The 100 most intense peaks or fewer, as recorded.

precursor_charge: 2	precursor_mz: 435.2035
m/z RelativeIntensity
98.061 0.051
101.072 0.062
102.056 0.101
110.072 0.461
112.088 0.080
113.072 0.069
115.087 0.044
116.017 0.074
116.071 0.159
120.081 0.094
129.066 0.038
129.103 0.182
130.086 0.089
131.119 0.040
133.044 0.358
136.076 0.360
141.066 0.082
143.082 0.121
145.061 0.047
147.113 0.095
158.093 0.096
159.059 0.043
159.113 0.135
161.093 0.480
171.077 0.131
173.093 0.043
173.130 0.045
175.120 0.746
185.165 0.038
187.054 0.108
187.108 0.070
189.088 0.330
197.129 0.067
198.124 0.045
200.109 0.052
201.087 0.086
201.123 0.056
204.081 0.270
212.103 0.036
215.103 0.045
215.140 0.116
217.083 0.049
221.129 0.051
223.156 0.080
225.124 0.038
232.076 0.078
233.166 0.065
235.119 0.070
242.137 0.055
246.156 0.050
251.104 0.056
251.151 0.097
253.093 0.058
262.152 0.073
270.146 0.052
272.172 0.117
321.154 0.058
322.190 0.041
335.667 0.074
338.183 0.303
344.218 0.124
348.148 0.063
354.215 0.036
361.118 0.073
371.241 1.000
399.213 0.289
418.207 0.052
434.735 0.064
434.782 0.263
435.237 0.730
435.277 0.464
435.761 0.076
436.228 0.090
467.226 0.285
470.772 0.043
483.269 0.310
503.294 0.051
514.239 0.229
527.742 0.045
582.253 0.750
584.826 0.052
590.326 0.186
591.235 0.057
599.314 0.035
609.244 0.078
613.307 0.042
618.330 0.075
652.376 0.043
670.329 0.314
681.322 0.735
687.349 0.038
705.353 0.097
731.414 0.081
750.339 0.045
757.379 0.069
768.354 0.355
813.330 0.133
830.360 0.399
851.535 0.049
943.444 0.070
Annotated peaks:
  102.056 immonium E
  112.088 immonium R-NH3
  136.076 immonium Y
  158.093 y1-NH3
  161.093 a2
  171.077 b2-H2O
  175.120 y1
  189.088 b2
  270.146 b3-H2O
  321.154 y2-NH3
  338.183 y2
  467.226 y3
  582.253 y4
  681.322 y5
  750.339 y6-H2O
  768.354 y6
Candidate: TSVDEYR, 0.99
Calculated mass: 868.3927 Da
Precursor mass error: -0.2 ppm
Bond coverage: 6 of 6
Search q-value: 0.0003
From protein: DNA gyrase subunit A (gyrA2, A0ABY3Z2N0)
Location: 753-759
Taxon: Streptomyces rimosus
Observed mass: 868.392 Da

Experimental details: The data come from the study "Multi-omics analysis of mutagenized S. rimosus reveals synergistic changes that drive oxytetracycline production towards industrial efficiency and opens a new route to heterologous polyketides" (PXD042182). The sample analysed here came from Streptomyces rimosus subsp. rimosus. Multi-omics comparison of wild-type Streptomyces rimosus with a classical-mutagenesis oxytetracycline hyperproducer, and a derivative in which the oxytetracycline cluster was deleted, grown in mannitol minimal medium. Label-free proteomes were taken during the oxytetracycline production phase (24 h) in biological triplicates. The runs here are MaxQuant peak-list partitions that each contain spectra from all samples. The sample: material: cells. Enzyme used for proteolysis: trypsin. MS used: Q Exactive HF. The peak lists were processed by MaxQuant, which moves fragments of known charge to their 1+ m/z.